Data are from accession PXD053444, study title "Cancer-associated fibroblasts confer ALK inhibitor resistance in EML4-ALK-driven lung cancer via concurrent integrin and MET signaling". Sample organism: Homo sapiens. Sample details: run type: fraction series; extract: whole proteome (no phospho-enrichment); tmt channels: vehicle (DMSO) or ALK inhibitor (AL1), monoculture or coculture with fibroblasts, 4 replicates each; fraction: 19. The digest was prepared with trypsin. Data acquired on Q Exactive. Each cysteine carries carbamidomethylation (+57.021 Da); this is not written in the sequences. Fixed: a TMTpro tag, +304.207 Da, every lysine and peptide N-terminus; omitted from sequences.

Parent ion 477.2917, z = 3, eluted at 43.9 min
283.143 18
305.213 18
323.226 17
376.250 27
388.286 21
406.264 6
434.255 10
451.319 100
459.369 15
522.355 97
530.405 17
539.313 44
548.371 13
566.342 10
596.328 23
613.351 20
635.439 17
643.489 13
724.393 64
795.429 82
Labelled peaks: 305.213 -> tag ion, 376.250 -> b(1), 451.319 -> y(1), 522.355 -> y(2), 539.313 -> b(2), 596.328 -> b(3), 635.439 -> y(3), 724.393 -> b(4), 795.429 -> b(5)
Candidate: AYGQALAK
How sure: 99%
Modified residues: only the fixed ones; Precursor mass error: -3.7 ppm; Bonds covered: 7 of 7; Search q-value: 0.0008; Protein: Transketolase (TKT, P29401); Location: 320-327; Species: Homo sapiens